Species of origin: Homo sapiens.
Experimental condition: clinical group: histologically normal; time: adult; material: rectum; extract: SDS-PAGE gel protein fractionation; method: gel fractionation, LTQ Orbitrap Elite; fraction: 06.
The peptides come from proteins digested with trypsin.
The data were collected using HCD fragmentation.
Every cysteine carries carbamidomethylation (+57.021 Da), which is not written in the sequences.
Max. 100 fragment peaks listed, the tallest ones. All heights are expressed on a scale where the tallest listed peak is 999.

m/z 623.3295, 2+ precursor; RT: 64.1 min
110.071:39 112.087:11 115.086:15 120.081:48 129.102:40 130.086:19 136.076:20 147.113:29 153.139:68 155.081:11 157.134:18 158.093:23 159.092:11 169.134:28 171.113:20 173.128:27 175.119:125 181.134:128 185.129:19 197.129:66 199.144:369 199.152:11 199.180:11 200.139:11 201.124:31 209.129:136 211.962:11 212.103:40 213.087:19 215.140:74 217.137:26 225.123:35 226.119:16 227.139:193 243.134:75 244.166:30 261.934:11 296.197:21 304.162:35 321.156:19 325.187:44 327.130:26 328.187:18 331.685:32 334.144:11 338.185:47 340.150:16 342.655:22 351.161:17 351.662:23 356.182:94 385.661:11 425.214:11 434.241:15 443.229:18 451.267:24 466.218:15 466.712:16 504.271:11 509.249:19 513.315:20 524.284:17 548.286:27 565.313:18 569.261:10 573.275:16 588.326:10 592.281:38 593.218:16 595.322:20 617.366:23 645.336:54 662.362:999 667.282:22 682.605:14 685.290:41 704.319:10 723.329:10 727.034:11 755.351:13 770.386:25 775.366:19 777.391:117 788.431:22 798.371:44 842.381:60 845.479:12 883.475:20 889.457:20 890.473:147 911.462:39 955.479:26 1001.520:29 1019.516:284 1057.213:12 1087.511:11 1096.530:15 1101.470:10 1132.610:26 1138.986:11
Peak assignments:
175.119,y(1) +R
338.185,y(2) +Y
451.267,y(3) +L
565.313,y(4) +N
662.362,y(5) +P
331.685,y(5)++
777.391,y(6) +D
890.473,y(7) +L
1019.516,y(8) +E
1132.610,y(9) +L
227.139,b(2) +[+42.0106]-AL
356.182,b(3) +E
158.093,y(1)-NH3
321.156,y(2)-NH3
434.241,y(3)-NH3
548.286,y(4)-NH3
645.336,y(5)-NH3
209.129,b(2)-H2O
199.144,a(2)
328.187,a(3)
212.103,internal PN
213.087,internal DP
215.140,internal LE-CO
225.123,internal LE-H2O
243.134,internal LE
325.187,internal PNL
327.130,internal DPN
112.087,immonium R-NH3
136.076,immonium Y
Leading candidate: [+42.0106]-ALELDPNLYR
Conf.: 99%
Modifications: acetylation on the N-terminus
Observed mass: 1244.644 Da
Order taken from the database: none